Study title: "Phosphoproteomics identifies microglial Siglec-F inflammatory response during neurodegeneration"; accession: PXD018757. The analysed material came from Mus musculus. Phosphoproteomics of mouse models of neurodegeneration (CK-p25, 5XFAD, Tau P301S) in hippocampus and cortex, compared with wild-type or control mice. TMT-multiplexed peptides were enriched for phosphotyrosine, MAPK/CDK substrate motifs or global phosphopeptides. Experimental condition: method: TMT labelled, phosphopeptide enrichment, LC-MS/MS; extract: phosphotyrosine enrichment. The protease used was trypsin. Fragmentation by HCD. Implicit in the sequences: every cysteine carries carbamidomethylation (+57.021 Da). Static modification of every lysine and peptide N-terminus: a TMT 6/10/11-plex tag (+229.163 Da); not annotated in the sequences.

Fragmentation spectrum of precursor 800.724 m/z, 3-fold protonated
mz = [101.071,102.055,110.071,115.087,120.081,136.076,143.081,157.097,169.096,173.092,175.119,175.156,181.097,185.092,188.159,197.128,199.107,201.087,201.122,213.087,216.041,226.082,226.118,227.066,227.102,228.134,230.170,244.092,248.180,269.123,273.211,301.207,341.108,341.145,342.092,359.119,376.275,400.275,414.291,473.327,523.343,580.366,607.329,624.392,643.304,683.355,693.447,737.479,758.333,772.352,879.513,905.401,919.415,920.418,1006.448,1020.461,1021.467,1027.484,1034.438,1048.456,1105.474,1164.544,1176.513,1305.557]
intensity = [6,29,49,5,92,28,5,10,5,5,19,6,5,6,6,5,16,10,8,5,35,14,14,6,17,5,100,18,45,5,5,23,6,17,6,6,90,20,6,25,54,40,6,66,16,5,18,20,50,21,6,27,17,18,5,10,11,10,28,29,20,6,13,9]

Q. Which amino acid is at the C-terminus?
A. The residue is lysine (K).

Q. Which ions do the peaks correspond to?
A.
immonium E 102.06
AA-CO internal 115.09
immonium F 120.08
immonium Y 136.08
AA internal 143.08
EA-CO internal 173.09
EA internal 201.09
immonium Y(ph) 216.04
NE-H2O internal 226.08
cleaved tag 230.17
NE internal 244.09
a1 273.21
b1 301.21
EDN-H2O internal 341.11
EDN internal 359.12
y1 376.28
b2 400.28
y2 523.34
y3 624.39
b3 643.30
y4 737.48
b4 758.33
b5 905.40
a6 1006.45
b6 1034.44
b7 1105.47
b8 1176.51
b9 1305.56

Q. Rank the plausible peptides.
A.
* AVY(+79.97)DFEAAEDNELTFK	0.99

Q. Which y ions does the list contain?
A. y1, y2, y3 and y4.